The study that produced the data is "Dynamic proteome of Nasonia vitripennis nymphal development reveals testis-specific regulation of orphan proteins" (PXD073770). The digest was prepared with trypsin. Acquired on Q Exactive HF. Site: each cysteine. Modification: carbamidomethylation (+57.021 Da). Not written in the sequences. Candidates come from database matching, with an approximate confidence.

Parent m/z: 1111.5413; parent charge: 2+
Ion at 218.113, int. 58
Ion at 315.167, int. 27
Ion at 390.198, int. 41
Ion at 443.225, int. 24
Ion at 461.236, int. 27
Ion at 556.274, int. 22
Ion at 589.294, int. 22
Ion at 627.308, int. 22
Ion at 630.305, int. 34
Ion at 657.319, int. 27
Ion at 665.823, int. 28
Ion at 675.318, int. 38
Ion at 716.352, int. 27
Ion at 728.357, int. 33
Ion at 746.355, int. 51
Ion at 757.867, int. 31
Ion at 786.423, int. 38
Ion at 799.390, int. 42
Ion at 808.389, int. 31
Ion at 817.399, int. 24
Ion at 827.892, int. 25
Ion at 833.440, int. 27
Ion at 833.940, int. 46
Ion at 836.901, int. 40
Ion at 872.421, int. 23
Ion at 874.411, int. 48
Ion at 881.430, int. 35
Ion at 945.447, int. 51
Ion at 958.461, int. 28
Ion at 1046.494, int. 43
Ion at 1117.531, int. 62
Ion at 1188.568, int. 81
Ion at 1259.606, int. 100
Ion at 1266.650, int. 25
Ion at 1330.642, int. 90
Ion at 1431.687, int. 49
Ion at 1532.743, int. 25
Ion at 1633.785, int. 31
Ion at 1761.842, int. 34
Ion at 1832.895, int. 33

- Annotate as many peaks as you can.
  y2 at 218.113 | internal ATAA at 315.167 | y4 at 390.198 | y5-H2O at 443.225 | y5 at 461.236 | y7 at 589.294 | b12++ at 630.305 | b13-NH3++ at 657.319 | b13++ at 665.823 | b5 at 675.318 | b14++ at 716.352 | b6 at 746.355 | b15-H2O++ at 757.867 | b16-H2O++ at 808.389 | b16++ at 817.399 | b17-H2O++ at 836.901 | b18-H2O++ at 872.421 | b7 at 874.411 | b18++ at 881.430 | b8 at 945.447 | b20-H2O++ at 958.461 | b9 at 1046.494 | b10 at 1117.531 | b11 at 1188.568 | b12 at 1259.606 | b13-CH4SO at 1266.650 | b13 at 1330.642 | b14 at 1431.687 | b15 at 1532.743 | b16 at 1633.785 | b18 at 1761.842 | b19 at 1832.895

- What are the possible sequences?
  1) M(ox)REELAQATAAAATTTGAATAAQ (confidence 98%)